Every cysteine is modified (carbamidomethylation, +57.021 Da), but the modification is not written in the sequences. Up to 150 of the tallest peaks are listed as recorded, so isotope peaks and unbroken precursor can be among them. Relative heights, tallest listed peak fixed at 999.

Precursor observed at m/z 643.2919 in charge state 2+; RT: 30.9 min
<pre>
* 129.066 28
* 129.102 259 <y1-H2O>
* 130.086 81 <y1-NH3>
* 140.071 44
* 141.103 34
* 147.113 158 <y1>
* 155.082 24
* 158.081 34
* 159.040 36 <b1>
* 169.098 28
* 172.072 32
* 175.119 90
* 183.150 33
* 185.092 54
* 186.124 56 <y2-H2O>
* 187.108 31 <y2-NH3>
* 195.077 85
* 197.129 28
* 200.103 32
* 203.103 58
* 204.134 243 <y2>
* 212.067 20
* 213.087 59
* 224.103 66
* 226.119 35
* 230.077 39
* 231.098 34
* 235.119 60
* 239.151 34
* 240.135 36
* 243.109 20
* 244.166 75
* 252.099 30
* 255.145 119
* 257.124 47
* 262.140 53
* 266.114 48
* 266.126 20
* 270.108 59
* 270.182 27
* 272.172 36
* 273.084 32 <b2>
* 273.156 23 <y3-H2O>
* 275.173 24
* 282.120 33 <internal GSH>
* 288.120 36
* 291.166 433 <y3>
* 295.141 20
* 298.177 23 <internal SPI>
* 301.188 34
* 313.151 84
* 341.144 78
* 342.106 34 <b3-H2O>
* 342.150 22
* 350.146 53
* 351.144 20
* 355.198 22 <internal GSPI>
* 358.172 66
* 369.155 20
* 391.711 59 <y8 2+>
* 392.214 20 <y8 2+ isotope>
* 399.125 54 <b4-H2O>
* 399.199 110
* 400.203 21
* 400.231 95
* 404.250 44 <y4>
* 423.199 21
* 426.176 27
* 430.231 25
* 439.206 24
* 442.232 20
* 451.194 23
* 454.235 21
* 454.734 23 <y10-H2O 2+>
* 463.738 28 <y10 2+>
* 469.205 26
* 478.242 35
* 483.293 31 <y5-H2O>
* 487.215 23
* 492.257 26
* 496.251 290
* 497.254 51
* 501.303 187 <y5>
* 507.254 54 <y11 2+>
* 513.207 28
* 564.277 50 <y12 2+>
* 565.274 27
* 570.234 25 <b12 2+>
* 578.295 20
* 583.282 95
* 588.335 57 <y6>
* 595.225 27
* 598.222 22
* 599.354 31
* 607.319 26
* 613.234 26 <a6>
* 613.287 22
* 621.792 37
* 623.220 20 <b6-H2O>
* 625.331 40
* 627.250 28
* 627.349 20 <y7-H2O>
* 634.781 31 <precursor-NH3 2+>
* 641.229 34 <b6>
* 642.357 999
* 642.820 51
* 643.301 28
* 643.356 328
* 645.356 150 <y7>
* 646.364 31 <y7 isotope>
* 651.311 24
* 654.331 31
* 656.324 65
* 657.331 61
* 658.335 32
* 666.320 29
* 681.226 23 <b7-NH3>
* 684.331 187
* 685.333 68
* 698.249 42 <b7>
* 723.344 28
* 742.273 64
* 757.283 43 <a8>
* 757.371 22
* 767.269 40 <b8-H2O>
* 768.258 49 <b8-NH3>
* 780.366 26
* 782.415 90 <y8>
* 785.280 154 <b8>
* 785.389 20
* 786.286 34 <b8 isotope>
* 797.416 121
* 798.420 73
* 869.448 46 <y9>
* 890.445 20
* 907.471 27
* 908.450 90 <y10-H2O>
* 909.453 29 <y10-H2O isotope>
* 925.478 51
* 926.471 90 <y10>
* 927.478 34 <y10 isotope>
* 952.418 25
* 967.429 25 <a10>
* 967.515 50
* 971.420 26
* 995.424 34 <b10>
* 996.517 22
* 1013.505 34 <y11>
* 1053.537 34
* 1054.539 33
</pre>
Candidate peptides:
1) (+43.01)-DNSGSHGSPISGK (prob. 99%)
Elemental formula: C50H80N18O22
Precursor mass error: -0.2 ppm
Intensity explained: 36%
From protein: Phytanoyl-CoA hydroxylase-interacting protein-like (PHYHIPL, Q96FC7)
Species: Homo sapiens

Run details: Source organism: Homo sapiens. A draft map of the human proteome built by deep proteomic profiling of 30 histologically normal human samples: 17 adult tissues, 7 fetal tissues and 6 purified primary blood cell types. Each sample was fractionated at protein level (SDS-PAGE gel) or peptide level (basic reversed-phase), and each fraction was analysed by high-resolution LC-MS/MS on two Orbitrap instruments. Recorded for this sample: clinical group: histologically normal; time: fetal; material: brain; extract: basic reversed-phase peptide fractionation; method: basic reversed-phase fractionation, LTQ Orbitrap Elite; fraction: 02. Proteins were cut into peptides with trypsin. Method used for fragmentation: HCD.